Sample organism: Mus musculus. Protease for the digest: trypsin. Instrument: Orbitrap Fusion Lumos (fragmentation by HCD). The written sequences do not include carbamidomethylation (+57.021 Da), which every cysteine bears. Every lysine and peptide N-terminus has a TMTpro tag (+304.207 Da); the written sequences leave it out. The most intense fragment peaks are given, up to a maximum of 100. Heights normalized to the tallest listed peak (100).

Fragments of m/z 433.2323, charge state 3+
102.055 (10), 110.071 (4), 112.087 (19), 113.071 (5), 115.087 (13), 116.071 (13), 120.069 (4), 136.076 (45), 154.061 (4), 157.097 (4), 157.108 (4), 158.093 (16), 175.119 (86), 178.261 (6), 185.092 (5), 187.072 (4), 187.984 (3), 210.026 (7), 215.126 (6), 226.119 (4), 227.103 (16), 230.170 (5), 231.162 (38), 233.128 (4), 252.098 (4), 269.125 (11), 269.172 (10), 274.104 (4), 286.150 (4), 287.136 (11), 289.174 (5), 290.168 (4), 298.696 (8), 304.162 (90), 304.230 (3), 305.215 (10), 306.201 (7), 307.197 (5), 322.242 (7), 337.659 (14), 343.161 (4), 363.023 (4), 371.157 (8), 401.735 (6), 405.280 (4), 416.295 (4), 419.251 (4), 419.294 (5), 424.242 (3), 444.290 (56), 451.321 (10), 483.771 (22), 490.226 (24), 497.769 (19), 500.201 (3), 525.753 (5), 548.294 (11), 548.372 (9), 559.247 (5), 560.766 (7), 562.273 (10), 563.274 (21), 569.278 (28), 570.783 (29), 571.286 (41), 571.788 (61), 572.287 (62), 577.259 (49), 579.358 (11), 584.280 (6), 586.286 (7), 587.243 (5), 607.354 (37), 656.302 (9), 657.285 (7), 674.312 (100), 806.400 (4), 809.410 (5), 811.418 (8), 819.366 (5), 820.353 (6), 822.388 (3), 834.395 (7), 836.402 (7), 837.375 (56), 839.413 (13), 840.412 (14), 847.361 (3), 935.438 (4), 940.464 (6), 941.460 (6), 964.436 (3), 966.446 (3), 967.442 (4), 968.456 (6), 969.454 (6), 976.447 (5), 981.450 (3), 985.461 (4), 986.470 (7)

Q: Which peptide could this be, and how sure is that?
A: RYPSGEER, very strong, 99%

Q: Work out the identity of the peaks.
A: 674.312 (y(6)), 304.162 (y(2)), 175.119 (y(1)), 837.375 (y(7)), 577.259 (y(5)), 136.076 (imm Y), 231.162 (b(1)^2+), 607.354 (b(2)-NH3), 490.226 (y(4)), 112.087 (imm R-NH3), 497.769 (b(6)^2+), 158.093 (y(1)-NH3), 337.659 (y(6)^2+), 287.136 (y(2)-NH3), 102.055 (imm E), 305.215 (cleaved tag), 656.302 (y(6)-H2O), 371.157 (int PSGE), 657.285 (y(6)-NH3), 820.353 (y(7)-NH3), 819.366 (y(7)-H2O), 185.092 (int PS), 559.247 (y(5)-H2O), 187.072 (int GE), 286.150 (y(2)-H2O), 157.097 (int PS-CO), 274.104 (int SGE), 157.108 (y(1)-H2O), 424.242 (b(5)-H2O^2+), 500.201 (int PSGEE)

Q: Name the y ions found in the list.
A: y1, y2, y4, y5, y6 and y7.

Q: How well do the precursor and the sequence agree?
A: The mass error is +0.3 ppm, as the calculated m/z is 433.2322.

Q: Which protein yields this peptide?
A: NADH dehydrogenase [ubiquinone] iron-sulfur protein 8, mitochondrial (Ndufs8, Q8K3J1), residues 105 to 112.

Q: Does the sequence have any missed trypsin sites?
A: Missed cleavages: 1; C-terminal to R1.